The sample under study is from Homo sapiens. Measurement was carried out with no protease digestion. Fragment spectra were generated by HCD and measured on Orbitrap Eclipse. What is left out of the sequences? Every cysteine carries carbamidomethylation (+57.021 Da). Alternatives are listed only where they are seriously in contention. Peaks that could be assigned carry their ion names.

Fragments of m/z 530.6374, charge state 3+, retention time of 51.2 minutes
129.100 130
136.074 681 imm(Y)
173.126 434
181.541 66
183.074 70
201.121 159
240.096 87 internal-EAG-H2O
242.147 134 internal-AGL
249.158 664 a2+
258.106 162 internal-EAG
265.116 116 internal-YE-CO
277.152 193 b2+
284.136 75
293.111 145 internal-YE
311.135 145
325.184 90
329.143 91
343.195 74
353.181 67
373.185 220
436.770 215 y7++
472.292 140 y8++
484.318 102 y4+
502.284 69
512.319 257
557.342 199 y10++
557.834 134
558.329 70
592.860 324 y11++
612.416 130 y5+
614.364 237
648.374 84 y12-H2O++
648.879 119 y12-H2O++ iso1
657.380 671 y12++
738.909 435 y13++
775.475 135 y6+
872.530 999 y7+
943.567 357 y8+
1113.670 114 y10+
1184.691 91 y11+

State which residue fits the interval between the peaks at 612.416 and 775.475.
Subtraction gives 163.059, which matches the residue mass of tyrosine (Y) (163.063).

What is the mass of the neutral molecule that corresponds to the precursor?
1588.890 Da, i.e. (m/z − 1.00728) × 3.

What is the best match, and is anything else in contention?
IYEAGLAPYKLRPV, probability 99%